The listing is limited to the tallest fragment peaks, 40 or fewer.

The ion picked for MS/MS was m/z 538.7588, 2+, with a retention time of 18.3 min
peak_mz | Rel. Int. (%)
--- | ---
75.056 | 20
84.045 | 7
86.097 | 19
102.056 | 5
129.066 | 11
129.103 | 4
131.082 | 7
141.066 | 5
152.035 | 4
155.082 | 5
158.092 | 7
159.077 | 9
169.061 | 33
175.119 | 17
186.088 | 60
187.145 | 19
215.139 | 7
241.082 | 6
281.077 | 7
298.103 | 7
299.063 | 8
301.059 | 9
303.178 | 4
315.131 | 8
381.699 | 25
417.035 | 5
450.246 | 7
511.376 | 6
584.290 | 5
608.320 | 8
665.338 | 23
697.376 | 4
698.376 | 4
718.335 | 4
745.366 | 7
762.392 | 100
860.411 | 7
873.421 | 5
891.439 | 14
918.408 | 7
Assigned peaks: 175.119 -> y1 +R; 303.178 -> y2 +Q; 450.246 -> y3 +F; 608.320 -> y5 +GT; 665.338 -> y6 +G; 762.392 -> y7 +P; 381.699 -> y7^2+; 891.439 -> y8 +E; 186.088 -> b2 +GQ; 315.131 -> b3 +E; 745.366 -> y7-NH3; 873.421 -> y8-H2O; 169.061 -> b2-NH3; 298.103 -> b3-NH3; 158.092 -> a2; 131.082 -> int(GT-CO); 141.066 -> int(GT-H2O); 155.082 -> int(PG); 159.077 -> int(GT); 84.045 -> immonium E-H2O; 102.056 -> immonium E
Best match: GQEPGGTFQR [0.99]
Mods: none | Bonds covered: 7 of 9 | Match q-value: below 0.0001 | Species: Gibberella zeae | Observed mass: 1075.503 Da | Order taken from the database: G1-Q2, G6-T7

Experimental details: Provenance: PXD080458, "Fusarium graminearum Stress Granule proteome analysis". In terms of species, the sample is from Fusarium graminearum. Sample conditions: extract: stress granule-enriched fraction. Proteolysis was carried out with trypsin. Tandem mass spectra were obtained on Q Exactive.